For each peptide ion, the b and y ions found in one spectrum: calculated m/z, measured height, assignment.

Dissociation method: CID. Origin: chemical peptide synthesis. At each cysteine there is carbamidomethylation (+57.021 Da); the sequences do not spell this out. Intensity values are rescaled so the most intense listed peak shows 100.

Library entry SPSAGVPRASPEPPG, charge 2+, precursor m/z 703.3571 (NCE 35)
270.14 48 y3
343.16 2 b4
400.18 3 b5
412.22 2 b9^2
454.24 1 y9^2
496.24 6 y5
499.25 24 b6
567.80 1 y12^2
568.79 2 b12^2
583.27 3 y6
611.31 2 y13^2
617.31 23 b13^2
654.31 1 y7
659.84 4 y14^2
665.84 7 b14^2
752.40 1 b8
810.41 1 y8
823.44 4 b9
907.46 91 y9
910.47 21 b10
1006.53 6 y10
1007.53 2 b11
1063.55 18 y11
1134.59 4 y12
1136.57 100 b12
1221.62 4 y13
1233.62 2 b13

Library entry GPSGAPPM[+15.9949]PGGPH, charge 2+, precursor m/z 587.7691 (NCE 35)
242.11 3 b3
253.13 1 y2
299.14 1 b4
310.15 1 y3
354.66 2 y7^2
370.17 26 b5
403.19 18 y8^2
464.23 15 y5
467.22 15 b6
559.26 8 y12^2
611.26 1 y6
708.31 24 y7
711.31 9 b8
805.37 100 y8
876.40 2 y9
922.41 2 b11
933.42 6 y10
1019.46 7 b12
1020.46 6 y11

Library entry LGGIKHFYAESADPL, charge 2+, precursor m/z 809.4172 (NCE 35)
229.15 5 y2
344.18 5 y3
502.25 2 y5
558.80 5 b10^2
602.31 3 b11^2
631.29 2 y6
637.83 6 b12^2
639.31 1 y11^2
695.85 100 y12^2
702.33 2 y7
724.36 2 y13^2
743.87 5 b14^2
752.88 2 y14^2
753.44 6 b7
865.39 2 y8
916.50 8 b8
987.54 8 b9
1012.46 1 y9
1116.58 12 b10
1149.52 2 y10
1203.62 3 b11
1274.65 10 b12
1277.62 1 y11
1389.68 61 b13
1390.70 29 y12